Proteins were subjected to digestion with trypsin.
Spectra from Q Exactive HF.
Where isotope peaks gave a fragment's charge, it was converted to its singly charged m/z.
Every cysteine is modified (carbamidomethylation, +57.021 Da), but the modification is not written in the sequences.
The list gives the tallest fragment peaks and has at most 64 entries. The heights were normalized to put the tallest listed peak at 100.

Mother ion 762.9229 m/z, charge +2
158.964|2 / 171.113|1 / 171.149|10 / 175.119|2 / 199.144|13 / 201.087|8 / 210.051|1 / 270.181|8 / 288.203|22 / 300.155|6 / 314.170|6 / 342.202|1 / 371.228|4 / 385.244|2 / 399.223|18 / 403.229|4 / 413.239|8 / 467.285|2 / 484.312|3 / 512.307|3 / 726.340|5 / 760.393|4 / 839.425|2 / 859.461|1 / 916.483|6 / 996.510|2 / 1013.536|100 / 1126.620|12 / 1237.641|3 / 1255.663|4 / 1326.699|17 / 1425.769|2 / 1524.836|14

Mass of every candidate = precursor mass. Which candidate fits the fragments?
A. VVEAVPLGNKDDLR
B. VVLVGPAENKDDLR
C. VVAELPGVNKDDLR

The peptide is VVAELPGVNKDDLR (C). Matched b and y ions: 10 for A, 8 for B and 16 for C.

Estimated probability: 99%
Peak identities:
175.119,y1
288.203,y2
403.229,y3
760.393,y6
859.461,y7
916.483,y8
1013.536,y9
1126.620,y10
1255.663,y11
1326.699,y12
1425.769,y13
199.144,b2
270.181,b3
399.223,b4
512.307,b5
1237.641,b12
996.510,y9-NH3
171.149,a2
371.228,a4
484.312,a5
1524.836,parent
171.113,internal-VA
201.087,internal-AE
300.155,internal-VAE
314.170,internal-AEL
413.239,internal-VAEL